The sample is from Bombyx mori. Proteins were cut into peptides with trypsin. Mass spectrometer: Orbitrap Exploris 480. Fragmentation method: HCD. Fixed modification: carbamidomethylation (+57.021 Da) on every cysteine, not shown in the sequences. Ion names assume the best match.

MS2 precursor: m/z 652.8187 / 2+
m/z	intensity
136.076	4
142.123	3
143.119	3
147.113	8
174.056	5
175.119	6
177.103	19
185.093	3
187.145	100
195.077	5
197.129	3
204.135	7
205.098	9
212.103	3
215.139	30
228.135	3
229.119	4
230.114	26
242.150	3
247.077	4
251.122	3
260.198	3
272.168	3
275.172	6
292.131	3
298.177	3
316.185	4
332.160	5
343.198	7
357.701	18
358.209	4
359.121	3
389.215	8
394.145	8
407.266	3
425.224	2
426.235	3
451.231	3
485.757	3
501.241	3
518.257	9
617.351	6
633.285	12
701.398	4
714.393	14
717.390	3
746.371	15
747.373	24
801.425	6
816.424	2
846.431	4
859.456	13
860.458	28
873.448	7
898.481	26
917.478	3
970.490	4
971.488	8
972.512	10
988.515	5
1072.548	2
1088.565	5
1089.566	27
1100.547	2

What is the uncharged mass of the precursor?
1303.623 Da, i.e. (m/z − 1.00728) × 2.

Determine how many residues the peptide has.
The peptide is 12 residues long.

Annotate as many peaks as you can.
175.119 y1 | 272.168 y2 | 617.351 y5 | 714.393 y6 | 357.701 y6++ | 801.425 y7 | 898.481 y8 | 1100.547 y10 | 205.098 b2 | 292.131 b3 | 177.103 a2

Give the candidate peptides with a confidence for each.
GFSDPSPPFTPR (firm)
Another precursor seems to contribute: TITQLLDENAGK/2 at m/z 651.85, with 147.113 y1 | 204.135 y2 | 215.139 b2 | 275.172 y3 | 316.185 b3 | 389.215 y4 | 518.257 y5 | 633.285 y6 | 746.371 y7 | 859.456 y8 | 1088.565 y10